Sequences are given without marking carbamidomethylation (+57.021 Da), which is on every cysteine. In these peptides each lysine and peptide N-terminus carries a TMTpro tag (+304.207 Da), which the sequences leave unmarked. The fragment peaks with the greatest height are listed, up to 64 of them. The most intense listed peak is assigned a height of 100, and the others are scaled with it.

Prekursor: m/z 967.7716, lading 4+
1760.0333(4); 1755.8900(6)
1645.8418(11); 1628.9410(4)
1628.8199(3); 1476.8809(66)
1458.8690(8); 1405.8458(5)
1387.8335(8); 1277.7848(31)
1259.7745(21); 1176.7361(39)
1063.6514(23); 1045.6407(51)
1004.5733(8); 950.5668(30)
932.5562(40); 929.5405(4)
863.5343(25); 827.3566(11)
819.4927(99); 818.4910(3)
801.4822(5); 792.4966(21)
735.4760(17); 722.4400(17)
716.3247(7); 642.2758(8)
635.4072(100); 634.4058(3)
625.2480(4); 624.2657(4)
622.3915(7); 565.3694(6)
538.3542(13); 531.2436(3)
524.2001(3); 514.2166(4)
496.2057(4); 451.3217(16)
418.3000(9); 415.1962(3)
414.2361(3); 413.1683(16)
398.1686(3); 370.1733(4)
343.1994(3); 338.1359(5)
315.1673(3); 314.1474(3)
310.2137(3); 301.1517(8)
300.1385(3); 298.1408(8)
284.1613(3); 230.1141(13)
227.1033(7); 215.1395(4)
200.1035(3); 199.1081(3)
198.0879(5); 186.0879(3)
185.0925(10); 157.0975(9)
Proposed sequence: LFGLGASLLTQASTLMSVQPEADTQGQPSPSK (confidence 0.99)
Molecular formula: C157[13C]14H281N39[15N]4O55S; Explained intensity: 92%; Protein: Protein bassoon (Bsn, O88778); Position in protein: 347-378; Protein's organism: Rattus norvegicus; Neutral mass: 3867.057 Da; Order not fixed by the main ion series: S13-Q19, P20-Q25, G26-Q27
Labelled peaks: 157.0975: internal-PS-CO; 185.0925: internal-PS; 186.0879: internal-QG; 199.1081: internal-PE-CO; 200.1035: internal-QA; 215.1395: internal-LT; 227.1033: internal-PE; 230.1141: internal-TQ; 298.1408: internal-PEA; 301.1517: internal-TQA; 314.1474: internal-QGQ; 315.1673: internal-SVQ; 343.1994: internal-LTQ; 370.1733: internal-GQPS; 413.1683: internal-PEAD; 414.2361: internal-LTQA; 415.1962: internal-TQGQ; 418.3000: b1; 451.3217: y1; 514.2166: internal-PEADT; 538.3542: y2; 565.3694: b2; 622.3915: b3; 635.4072: y3; 642.2758: internal-PEADTQ; 722.4400: y4; 735.4760: b4; 792.4966: b5; 801.4822: y5-H2O; 819.4927: y5; 863.5343: b6; 929.5405: y6-H2O; 932.5562: b7-H2O; 950.5668: b7; 1004.5733: y7; 1045.6407: b8-H2O; 1063.6514: b8; 1176.7361: b9; 1259.7745: b10-H2O; 1277.7848: b10; 1387.8335: b11-H2O; 1405.8458: b11; 1458.8690: b12-H2O; 1476.8809: b12; 1628.8199: y13-NH3; 1645.8418: y13; 1755.8900: y14-H2O; 1760.0333: b15-H2O

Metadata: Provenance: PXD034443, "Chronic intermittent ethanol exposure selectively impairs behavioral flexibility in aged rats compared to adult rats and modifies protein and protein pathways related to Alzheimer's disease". In terms of species, the sample is from Rattus norvegicus. The sample: material: hippocampus; time: aged (70 weeks old at start); tmt mix: ethanol gavage and water gavage rats; fraction: 4. Digest: trypsin. The data come from Q Exactive HF.